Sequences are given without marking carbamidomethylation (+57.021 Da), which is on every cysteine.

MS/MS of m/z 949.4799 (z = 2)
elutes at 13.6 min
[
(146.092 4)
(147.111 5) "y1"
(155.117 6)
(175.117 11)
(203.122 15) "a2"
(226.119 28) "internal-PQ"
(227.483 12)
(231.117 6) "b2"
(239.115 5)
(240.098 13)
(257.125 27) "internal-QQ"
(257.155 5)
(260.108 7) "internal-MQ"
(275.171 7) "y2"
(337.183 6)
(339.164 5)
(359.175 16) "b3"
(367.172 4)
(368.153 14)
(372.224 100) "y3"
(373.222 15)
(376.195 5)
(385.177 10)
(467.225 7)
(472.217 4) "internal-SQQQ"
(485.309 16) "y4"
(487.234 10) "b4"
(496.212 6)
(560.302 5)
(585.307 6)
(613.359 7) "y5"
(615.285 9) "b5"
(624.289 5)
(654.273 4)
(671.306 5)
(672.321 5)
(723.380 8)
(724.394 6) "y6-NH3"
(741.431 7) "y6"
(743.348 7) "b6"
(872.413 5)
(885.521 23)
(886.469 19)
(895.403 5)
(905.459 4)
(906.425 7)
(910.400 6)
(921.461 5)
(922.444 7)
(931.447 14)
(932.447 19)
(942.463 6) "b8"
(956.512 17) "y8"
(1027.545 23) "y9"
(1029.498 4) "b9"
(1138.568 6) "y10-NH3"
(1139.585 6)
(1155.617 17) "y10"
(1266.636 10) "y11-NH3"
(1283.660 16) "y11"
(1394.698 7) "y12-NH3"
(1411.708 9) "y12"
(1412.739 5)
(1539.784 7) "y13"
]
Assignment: VMQQQQQASQQQLPQK (prob. 99%)
PTMs: none
Precursor mass error: -1.2 ppm
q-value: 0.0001
Species: Bos taurus
Observed mass: 1896.945 Da

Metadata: The specimen is from Bos taurus. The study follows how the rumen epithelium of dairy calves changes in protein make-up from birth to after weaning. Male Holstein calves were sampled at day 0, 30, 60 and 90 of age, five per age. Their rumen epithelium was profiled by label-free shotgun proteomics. Sample details: strain: Holstein; material: rumen epithelium. The peptides result from digestion with trypsin. Acquisition: HCD on Q Exactive HF.